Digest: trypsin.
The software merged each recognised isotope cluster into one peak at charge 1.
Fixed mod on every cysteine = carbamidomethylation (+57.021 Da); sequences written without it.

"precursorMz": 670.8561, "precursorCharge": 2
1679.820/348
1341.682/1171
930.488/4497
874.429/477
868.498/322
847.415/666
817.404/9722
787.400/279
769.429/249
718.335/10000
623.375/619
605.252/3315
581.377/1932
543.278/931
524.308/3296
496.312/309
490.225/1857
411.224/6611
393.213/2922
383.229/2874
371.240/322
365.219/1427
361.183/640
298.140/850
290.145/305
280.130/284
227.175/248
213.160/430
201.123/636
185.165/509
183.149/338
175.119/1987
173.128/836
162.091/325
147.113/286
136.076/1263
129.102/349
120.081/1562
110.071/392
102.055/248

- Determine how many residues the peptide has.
  The peptide is 12 residues long.

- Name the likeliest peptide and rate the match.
  [Gln->pyro-Glu]-QVSLLVLDEADR
Match probability: 99%

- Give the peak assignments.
  175.119 y1, 290.145 y2, 361.183 y3, 490.225 y4, 605.252 y5, 718.335 y6, 817.404 y7, 930.488 y8, 298.140 b3, 411.224 b4, 524.308 b5, 623.375 b6, 280.130 b3-H2O, 393.213 b4-H2O, 383.229 a4, 496.312 a5, 173.128 int(SL-CO), 185.165 int(LV-CO), 201.123 int(SL), 213.160 int(LV), 227.175 int(LL), 102.055 E immonium

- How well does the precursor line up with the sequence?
  The m/z should be 670.8564 in theory, so the error is -0.5 ppm.

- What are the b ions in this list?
  b3, b4, b5 and b6.